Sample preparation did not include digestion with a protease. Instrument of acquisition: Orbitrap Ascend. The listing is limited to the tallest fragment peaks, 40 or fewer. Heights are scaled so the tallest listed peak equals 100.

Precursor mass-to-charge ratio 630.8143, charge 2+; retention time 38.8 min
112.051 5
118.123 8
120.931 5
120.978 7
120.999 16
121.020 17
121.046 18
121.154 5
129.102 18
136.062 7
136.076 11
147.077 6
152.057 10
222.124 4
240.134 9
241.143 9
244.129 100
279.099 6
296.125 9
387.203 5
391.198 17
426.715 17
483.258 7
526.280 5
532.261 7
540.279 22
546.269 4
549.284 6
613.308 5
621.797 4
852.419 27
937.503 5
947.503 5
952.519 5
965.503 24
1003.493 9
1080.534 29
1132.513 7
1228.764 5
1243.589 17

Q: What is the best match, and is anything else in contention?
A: KELEQSHINY - 99%

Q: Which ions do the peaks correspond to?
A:
296.13	y2
546.27	y4
1003.49	y8
1132.51	y9
852.42	b7
426.72	b7^2+
965.50	b8
483.26	b8^2+
540.28	b9^2+
279.10	y2-17
391.20	y3-18
240.13	b2-18
947.50	b8-18
136.08	Y immonium

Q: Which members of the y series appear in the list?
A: y2, y4, y8 and y9.

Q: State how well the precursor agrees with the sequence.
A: Theory gives m/z 630.8146; the error is then -0.5 ppm.

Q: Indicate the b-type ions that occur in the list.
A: b7, b8 and b9.

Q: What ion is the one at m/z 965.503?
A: m/z 965.503 is b8: the first 8 residues (KELEQSHI), charge 1+.